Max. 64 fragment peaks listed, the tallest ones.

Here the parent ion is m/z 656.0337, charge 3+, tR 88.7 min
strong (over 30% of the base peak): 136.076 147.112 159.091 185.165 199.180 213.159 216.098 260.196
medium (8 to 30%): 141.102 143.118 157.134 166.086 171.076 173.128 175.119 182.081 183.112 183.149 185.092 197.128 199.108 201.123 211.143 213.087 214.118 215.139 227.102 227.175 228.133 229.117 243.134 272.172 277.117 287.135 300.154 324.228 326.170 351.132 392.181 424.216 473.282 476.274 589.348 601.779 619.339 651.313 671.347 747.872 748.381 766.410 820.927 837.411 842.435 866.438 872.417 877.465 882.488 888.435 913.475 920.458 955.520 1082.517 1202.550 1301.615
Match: LVLDALTDKDHGVITDIK, very likely
Molecular formula: C87H148N22O29 | Cleavages seen: 8 of 17 | Precursor neutral mass: 1965.079 Da
Peak assignments: 147.112 [y1], 185.165 [a2], 213.159 [b2], 260.196 [y2], 300.154 [int(LDA)], 476.274 [y4], 589.348 [y5], 671.347 [y12++], 820.927 [y15++], 877.465 [y16++], 882.488 [y8]
Apparently also in the isolation window: ILDPLIVGQEHYDVAQR (3+), giving 175.119 [y1], 227.175 [b2], 473.282 [y4], 888.435 [y7], 1202.550 [y10], 1301.615 [y11]

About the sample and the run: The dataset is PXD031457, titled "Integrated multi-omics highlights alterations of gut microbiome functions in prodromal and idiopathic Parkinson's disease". Multi-omics study (metagenomics, metatranscriptomics, metabolomics and metaproteomics) of fecal microbiomes from people with Parkinson's disease, people with idiopathic REM sleep behaviour disorder (a prodrome of Parkinson's disease) and healthy controls. These runs are label-free metaproteomics of stool samples, aimed at functional differences of the gut microbiome between the groups. Sample conditions: organism: human gut metagenome; material: feces. Proteolysis was carried out with trypsin. Spectra were acquired on Q Exactive HF.